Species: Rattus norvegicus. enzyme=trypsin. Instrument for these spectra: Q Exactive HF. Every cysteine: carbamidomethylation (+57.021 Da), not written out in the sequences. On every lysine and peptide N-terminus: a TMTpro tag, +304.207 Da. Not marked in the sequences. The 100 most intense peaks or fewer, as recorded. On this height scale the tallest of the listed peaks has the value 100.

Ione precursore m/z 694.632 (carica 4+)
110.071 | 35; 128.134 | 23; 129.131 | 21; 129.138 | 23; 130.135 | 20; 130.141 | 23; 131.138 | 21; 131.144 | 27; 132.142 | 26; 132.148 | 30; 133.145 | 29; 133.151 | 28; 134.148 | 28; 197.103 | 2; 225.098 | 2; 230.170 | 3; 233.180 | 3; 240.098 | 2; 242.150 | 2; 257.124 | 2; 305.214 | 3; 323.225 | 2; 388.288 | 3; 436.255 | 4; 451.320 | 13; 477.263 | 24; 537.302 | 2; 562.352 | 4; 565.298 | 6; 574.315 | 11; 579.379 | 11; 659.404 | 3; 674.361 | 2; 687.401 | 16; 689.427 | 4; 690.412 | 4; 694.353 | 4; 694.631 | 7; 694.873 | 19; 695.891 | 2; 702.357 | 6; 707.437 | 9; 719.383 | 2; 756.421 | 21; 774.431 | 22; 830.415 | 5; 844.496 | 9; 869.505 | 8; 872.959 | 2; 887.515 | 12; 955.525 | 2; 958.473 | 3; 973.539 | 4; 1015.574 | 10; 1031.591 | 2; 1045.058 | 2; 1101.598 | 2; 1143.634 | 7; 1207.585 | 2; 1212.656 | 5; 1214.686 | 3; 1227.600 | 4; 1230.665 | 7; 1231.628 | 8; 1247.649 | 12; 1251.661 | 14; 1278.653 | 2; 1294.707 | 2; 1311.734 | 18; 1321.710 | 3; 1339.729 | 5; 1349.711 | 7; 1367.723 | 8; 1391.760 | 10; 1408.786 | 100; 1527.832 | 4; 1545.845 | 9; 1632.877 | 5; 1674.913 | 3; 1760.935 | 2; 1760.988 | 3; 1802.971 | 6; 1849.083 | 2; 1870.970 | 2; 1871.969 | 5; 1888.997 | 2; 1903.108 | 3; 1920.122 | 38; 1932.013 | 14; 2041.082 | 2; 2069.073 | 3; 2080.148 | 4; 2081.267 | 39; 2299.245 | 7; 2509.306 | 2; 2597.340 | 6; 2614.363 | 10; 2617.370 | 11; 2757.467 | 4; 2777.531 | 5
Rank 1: GDPLSLQQSHPPLQEHQQK
ID confidence: very strong, 99%
Calculated mass: 2774.4961 Da; Share of listed intensity explained: 78%; Backbone bonds with an ion: 17 of 18; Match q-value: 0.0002; Precursor neutral mass: 2774.499 Da; Order not fixed by the main ion series: G1-D2
Annotation: y1 = 451.320; y2 = 579.379; y3 = 707.437; y4 = 844.496; y5 = 973.539; y6 = 1101.598; y7 = 1214.686; y8 = 1311.734; y9 = 1408.786; y10 = 1545.845; y11 = 1632.877; y12 = 1760.935; y13 = 1888.997; y15^2+ = 1045.058; y17 = 2299.245; b2 = 477.263; b3 = 574.315; b4 = 687.401; b5 = 774.431; b6 = 887.515; b7 = 1015.574; b8 = 1143.634; b9 = 1230.665; b10 = 1367.723; b13 = 1674.913; b14 = 1802.971; b15 = 1932.013; b16 = 2069.073; y2-NH3 = 562.352; y3-H2O = 689.427; y3-NH3 = 690.412; y5-H2O = 955.525; y8-NH3 = 1294.707; y9-NH3 = 1391.760; y10-H2O = 1527.832; y13-H2O = 1870.970; y13-NH3 = 1871.969; b5-H2O = 756.421; b6-H2O = 869.505; b9-H2O = 1212.656; b10-H2O = 1349.711; a4 = 659.404; a10 = 1339.729; a16 = 2041.082; parent^4+ = 694.631; int. SH-CO = 197.103; int. SH = 225.098; int. LQ = 242.150; int. QQ = 257.124; int. PPLQ = 436.255; int. PPLQE = 565.298; int. PPLQEH = 702.357; Imm-H = 110.071; intact tag = 305.214; reporter = 128.134; reporter = 129.131; reporter = 129.138; reporter = 130.135; reporter = 130.141; reporter = 131.138; reporter = 131.144; reporter = 132.142; reporter = 132.148; reporter = 133.145; reporter = 133.151; reporter = 134.148